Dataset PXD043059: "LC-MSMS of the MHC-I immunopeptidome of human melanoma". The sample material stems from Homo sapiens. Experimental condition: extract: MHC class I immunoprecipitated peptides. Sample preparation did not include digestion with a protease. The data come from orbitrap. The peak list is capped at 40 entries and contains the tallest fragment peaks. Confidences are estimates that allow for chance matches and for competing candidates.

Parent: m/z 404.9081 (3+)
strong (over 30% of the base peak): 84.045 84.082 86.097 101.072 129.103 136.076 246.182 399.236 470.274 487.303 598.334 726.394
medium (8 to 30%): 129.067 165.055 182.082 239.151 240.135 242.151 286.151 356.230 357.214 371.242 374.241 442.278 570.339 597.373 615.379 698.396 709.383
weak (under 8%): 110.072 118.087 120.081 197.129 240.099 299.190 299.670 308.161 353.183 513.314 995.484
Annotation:
- 84.05: imm. E-H2O
- 84.08: imm. K-NH3
- 86.10: imm. L/I
- 101.07: imm. Q
- 118.09: y1
- 242.15: int QI
- 246.18: y2
- 286.15: b2
- 299.67: b5++
- 356.23: y3-H2O
- 357.21: y3-NH3
- 371.24: a3
- 374.24: y3
- 399.24: b3
- 442.28: a4
- 470.27: b4
- 570.34: a5
- 598.33: b5
- 615.38: y5
- 698.40: a6
- 726.39: b6
Best candidate: RELAQQIQKV
Assignment confidence: confident, 99%
Mods: none
Molecular formula: C52H93N17O16
Theoretical neutral mass: 1211.6986 Da
Error: +3.2 ppm
Order not shown by the fragments: R1-E2